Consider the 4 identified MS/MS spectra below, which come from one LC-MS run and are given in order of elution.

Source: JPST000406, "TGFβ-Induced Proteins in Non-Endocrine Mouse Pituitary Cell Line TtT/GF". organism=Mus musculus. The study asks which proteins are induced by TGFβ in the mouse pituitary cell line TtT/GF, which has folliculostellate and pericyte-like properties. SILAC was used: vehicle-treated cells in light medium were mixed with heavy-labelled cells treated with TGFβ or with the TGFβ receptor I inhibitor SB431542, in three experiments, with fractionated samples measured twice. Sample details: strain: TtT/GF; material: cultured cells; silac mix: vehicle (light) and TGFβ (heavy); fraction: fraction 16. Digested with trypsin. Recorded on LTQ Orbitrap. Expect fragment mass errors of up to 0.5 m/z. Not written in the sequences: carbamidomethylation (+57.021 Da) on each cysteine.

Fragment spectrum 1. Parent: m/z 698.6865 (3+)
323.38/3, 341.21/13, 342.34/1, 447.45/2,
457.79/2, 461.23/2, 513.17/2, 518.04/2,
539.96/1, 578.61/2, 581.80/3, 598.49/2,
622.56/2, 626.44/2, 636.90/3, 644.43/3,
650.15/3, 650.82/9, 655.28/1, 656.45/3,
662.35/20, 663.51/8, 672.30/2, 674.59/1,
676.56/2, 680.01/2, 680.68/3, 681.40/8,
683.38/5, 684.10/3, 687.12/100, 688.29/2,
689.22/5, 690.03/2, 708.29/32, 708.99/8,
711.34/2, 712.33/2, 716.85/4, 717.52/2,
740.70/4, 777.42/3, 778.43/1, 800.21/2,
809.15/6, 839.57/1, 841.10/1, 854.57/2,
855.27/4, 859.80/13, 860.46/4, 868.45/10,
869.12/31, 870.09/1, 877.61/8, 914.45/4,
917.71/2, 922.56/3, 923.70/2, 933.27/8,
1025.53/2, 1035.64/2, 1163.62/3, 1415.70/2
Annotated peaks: y3+ (341.21), y8++ (457.79), b10-H2O++ (581.80), y16+++ (622.56), b11-NH3++ or b11-H2O++ (650.82), y6+ (662.35), y6+ isotope (663.51), y12++ (683.38), b12-H2O++ or b12-NH3++ (708.29), b6-H2O+ (711.34), b6-NH3+ (712.33), b12++ (716.85), y13++ (740.70), y7+ (777.42), y7+ isotope (778.43), y15++ (859.80), b15-H2O++ (868.45), b15++ (877.61), y8+ (914.45), b8-NH3+ (922.56), b8-NH3+ isotope (923.70), y16++ (933.27), b10-NH3+ (1163.62)
Interpretation: QTFTHNPLLQHDPSHPPK [very strong]
Theoretical neutral mass: 2093.0443 Da | Precursor error: -3.1 ppm | Cleavages seen: 8 of 17 | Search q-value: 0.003 | Neutral mass: 2093.038 Da | Order not fixed by the main ion series: Q1-T2, T4-H5, P7-Q10, P13-H15, P16-K18

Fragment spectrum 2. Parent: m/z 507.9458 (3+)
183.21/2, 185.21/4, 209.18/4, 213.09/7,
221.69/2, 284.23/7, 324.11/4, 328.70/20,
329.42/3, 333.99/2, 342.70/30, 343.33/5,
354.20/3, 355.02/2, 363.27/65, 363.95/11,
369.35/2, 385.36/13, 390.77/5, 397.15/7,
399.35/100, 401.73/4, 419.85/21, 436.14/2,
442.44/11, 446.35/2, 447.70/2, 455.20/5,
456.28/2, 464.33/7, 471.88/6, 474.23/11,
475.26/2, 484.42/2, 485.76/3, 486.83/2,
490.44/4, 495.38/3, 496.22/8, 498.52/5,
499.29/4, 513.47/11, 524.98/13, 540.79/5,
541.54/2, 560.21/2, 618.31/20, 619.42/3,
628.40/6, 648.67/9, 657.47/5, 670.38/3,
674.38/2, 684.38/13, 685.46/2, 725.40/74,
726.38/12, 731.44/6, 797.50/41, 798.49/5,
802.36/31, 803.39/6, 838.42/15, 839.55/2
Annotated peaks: b2+ (209.18), b6++ (342.70), y7++ (363.27), b7++ (399.35), y8++ (419.85), y4+ (442.44), b4+ (474.23), b4+ isotope (475.26), y5+ (513.47), y10++ (524.98), b10++ (540.79), b12++ (618.31), y6+ (628.40), y12++ (657.47), b6+ (684.38), b6+ isotope (685.46), y7+ (725.40), y7+ isotope (726.38), b7+ (797.50), b7+ isotope (798.49), y8+ (838.42), y8+ isotope (839.55)
Interpretation: AHQHPLLPDAPGIR [very strong]
Theoretical neutral mass: 1520.8212 Da | Precursor error: -3.7 ppm | Cleavages seen: 8 of 13 | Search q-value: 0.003 | Neutral mass: 1520.816 Da | Order not fixed by the main ion series: A1-H2, Q3-H4, P5-L6, P11-G12, I13-R14

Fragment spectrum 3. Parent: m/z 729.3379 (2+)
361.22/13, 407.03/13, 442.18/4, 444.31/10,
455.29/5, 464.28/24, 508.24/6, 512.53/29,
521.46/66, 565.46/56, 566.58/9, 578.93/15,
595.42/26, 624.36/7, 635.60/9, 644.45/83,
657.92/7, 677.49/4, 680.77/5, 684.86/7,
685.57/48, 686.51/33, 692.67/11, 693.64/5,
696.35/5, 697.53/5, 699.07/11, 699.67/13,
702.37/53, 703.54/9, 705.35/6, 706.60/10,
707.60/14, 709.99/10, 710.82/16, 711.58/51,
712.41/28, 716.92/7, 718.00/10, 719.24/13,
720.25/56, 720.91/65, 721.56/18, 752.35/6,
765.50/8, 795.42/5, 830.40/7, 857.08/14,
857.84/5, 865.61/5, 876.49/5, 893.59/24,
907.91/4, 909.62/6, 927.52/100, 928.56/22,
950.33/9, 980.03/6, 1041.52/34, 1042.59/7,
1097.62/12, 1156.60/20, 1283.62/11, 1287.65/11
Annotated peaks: y2+ (361.22), y7++ (464.28), y3+ (508.24), y8++ (521.46), y4+ (565.46), y4+ isotope (566.58), y9++ (578.93), y10++ (644.45), y11-H2O++ (684.86), y5+ (702.37), y5+ isotope (703.54), parent-H2O++ (720.25), y6+ (830.40), b8-NH3+ (876.49), b8+ (893.59), y7+ (927.52), y7+ isotope (928.56), b9+ (950.33), y8+ (1041.52), y8+ isotope (1042.59), b10+ (1097.62), y9+ (1156.60), b11+ (1283.62), y10+ (1287.65)
Interpretation: AVMDNPQHGFWR [very strong]
Theoretical neutral mass: 1456.6670 Da | Precursor error: -3.9 ppm | Cleavages seen: 10 of 11 | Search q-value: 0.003 | Neutral mass: 1456.661 Da | Order not fixed by the main ion series: A1-V2

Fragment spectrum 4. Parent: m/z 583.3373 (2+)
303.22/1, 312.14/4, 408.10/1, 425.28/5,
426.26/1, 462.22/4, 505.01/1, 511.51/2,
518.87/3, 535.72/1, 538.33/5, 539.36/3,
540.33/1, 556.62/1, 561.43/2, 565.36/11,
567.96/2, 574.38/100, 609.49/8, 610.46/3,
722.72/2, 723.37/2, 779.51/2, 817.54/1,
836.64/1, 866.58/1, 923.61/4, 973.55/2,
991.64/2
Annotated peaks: y2+ (312.14), y3+ (425.28), y9++ (462.22), y10++ (518.87), y4+ (538.33), parent-H2O++ (574.38), y5+ (609.49), b8-H2O+ (723.37), y7+ (779.51), y9+ (923.61), b10-H2O+ (973.55), b10+ (991.64)
Interpretation: ELGSGLALIHR [very strong]
Theoretical neutral mass: 1164.6615 Da | Precursor error: -1.3 ppm | Cleavages seen: 8 of 10 | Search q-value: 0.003 | Neutral mass: 1164.660 Da | Order not fixed by the main ion series: G3-S4, G5-L6